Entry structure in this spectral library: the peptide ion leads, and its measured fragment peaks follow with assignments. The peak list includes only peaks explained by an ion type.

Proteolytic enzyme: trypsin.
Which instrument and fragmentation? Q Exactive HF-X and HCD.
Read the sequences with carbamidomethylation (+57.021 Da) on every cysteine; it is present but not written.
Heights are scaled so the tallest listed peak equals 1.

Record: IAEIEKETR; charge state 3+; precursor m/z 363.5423
102.057 = 0.17 <immonium E>
157.136 = 0.26 <a2+>
173.095 = 0.31 <int(AE-CO)>
175.122 = 0.14 <y1+>
185.132 = 0.11 <b2+>
201.090 = 0.42 <int(AE)>
215.142 = 0.25 <int(EI-CO)>
243.138 = 0.12 <int(EI)>
267.159 = 0.06 <y4++>
276.171 = 0.43 <y2+>
314.176 = 0.10 <b3+>
322.676 = 0.09 <y5-H2O++>
331.683 = 0.05 <y5++>
388.225 = 0.48 <y6++>
405.215 = 0.22 <y3+>
443.219 = 0.06 <int(AEIE)>
443.745 = 0.37 <y7-H2O++>
452.747 = 0.24 <y7++>
479.263 = 0.04 <y8-H2O++>
488.266 = 1.00 <y8++>
533.313 = 0.45 <y4+>
644.349 = 0.04 <y5-H2O+>
662.357 = 0.64 <y5+>
775.444 = 0.38 <y6+>
Assignment confidence: very strong

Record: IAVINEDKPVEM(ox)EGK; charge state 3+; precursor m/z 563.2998
129.104 = 0.62 <y1-H2O+>
130.088 = 0.07 <y1-NH3+>
143.120 = 0.15 <int(AV-CO)>
147.115 = 0.14 <y1+>
157.136 = 0.75 <a2+>
171.116 = 0.15 <int(AV)>
185.131 = 1.00 <b2+>
185.168 = 0.32 <int(VI-CO)>
204.137 = 0.21 <y2+>
213.163 = 0.13 <int(VI)>
216.138 = 0.08 <int(DK-CO)>
228.138 = 0.11 <int(IN)>
244.098 = 0.14 <int(NE)>
244.131 = 0.10 <int(DK)>
284.201 = 0.24 <b3+>
327.208 = 0.06 <int(VIN)>
333.183 = 0.05 <y3+>
357.183 = 0.06 <int(INE)>
359.125 = 0.14 <int(NED)>
403.200 = 0.06 <y7++>
472.210 = 0.08 <int(INED)>
480.220 = 0.09 <y4+>
609.264 = 0.07 <y5+>
614.304 = 0.15 <y11-CH4SO++>
637.797 = 0.06 <y11-NH3++>
646.305 = 0.51 <y11++>
670.847 = 0.18 <y12-CH4SO++>
694.341 = 0.06 <y12-NH3++>
702.848 = 0.51 <y12++>
708.335 = 0.06 <y6+>
720.384 = 0.21 <y13-CH4SO++>
741.387 = 0.20 <y7-CH4SO+>
752.382 = 0.53 <y13++>
755.903 = 0.20 <y14-CH4SO++>
787.902 = 0.46 <y14++>
805.388 = 0.56 <y7+>
933.483 = 0.09 <y8+>
1048.511 = 0.12 <y9+>
1177.551 = 0.06 <y10+>
1227.601 = 0.05 <y11-CH4SO+>
1291.603 = 0.09 <y11+>
Assignment confidence: very strong

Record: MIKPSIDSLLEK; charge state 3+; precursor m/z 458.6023
104.055 = 0.54 <immonium M>
129.104 = 1.00 <y1-H2O+>
130.088 = 0.12 <y1-NH3+>
147.115 = 0.24 <y1+>
173.132 = 0.12 <int(SI-CO)>
185.095 = 0.05 <int(PS)>
199.184 = 0.08 <int(LL-CO)>
201.126 = 0.11 <int(SI)>
215.142 = 0.07 <int(LE-CO)>
217.140 = 0.56 <a2+>
226.158 = 0.04 <int(KP)>
227.179 = 0.05 <int(LL)>
229.122 = 0.08 <int(ID)>
242.190 = 0.09 <int(IK)>
243.136 = 0.04 <int(LE)>
245.136 = 0.08 <b2+>
258.148 = 0.12 <y2-H2O+>
276.159 = 0.16 <y2+>
298.145 = 0.07 <int(SID-H2O)>
313.193 = 0.08 <int(KPS)>
316.155 = 0.08 <int(SID)>
389.245 = 0.25 <y3+>
413.208 = 0.09 <int(PSID)>
501.287 = 0.17 <y9++>
502.336 = 0.10 <y4+>
539.307 = 0.05 <b5-H2O+>
541.305 = 0.09 <b10-NH3++>
556.329 = 0.04 <y10-H2O++>
556.827 = 0.06 <y10-NH3++>
557.322 = 0.10 <b5+>
565.336 = 0.21 <y10++>
589.363 = 0.25 <y5+>
704.392 = 0.33 <y6+>
904.512 = 0.07 <y8+>
983.548 = 0.06 <y9-H2O+>
1001.565 = 0.38 <y9+>
Assignment confidence: very strong

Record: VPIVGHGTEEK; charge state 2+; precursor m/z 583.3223
129.104 = 0.22 <y1-H2O+>
130.088 = 0.09 <y1-NH3+>
147.115 = 0.16 <y1+>
169.136 = 0.17 <a2+>
197.131 = 0.25 <b2+>
258.149 = 0.06 <y2-H2O+>
276.162 = 0.07 <y2+>
310.216 = 0.22 <b3+>
409.289 = 0.06 <b4+>
428.720 = 0.08 <y8++>
485.263 = 0.07 <y9++>
524.780 = 0.09 <y10-H2O++>
533.787 = 1.00 <y10++>
563.273 = 0.10 <y5+>
574.315 = 0.05 <prec-H2O++>
700.331 = 0.10 <y6+>
757.357 = 0.37 <y7+>
856.428 = 0.43 <y8+>
969.511 = 0.25 <y9+>
1066.574 = 0.10 <y10+>
Assignment confidence: very strong